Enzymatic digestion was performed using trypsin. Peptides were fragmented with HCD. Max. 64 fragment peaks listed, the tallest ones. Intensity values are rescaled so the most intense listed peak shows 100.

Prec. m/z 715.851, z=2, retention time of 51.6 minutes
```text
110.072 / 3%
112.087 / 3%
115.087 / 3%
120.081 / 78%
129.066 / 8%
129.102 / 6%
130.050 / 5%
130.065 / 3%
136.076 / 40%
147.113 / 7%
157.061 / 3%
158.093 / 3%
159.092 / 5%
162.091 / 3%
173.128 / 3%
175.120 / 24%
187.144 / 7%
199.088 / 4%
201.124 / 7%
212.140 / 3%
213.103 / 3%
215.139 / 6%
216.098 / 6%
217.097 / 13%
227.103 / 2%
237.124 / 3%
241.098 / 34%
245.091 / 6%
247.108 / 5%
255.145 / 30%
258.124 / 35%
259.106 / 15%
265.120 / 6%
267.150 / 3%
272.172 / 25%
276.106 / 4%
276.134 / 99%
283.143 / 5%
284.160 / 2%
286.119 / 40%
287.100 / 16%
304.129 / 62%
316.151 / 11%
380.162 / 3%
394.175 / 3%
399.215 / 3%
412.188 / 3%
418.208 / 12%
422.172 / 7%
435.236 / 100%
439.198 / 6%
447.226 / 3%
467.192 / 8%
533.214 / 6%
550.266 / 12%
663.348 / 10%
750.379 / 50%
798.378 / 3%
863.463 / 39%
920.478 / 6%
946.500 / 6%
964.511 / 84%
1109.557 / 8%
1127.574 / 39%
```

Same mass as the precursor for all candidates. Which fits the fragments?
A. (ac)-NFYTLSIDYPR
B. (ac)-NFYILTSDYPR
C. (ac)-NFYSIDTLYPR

Answer: A

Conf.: 99%
Fragment annotation: y3 = 435.236, a2 = 276.134, y8 = 964.511, Imm-F = 120.081, b2 = 304.129, y6 = 750.379, Imm-Y = 136.076, b2-H2O = 286.119, y9 = 1127.574, y7 = 863.463, y2-NH3 = 255.145, y2 = 272.172, y1 = 175.120, b2-NH3 = 287.100, y4 = 550.266, y3-NH3 = 418.208, internal SID = 316.151, y5 = 663.348, a1 = 129.066, b3 = 467.192, y9-H2O = 1109.557, internal TL-CO = 187.144, internal LS = 201.124, a3 = 439.198, y8-H2O = 946.500, internal YT = 265.120, internal TL = 215.139, internal YT-H2O = 247.108, b1 = 157.061, internal LS-CO = 173.128, y1-NH3 = 158.093, Imm-R-NH3 = 112.087, internal FYT-H2O = 394.175, internal YT-CO = 237.124, internal FYT = 412.188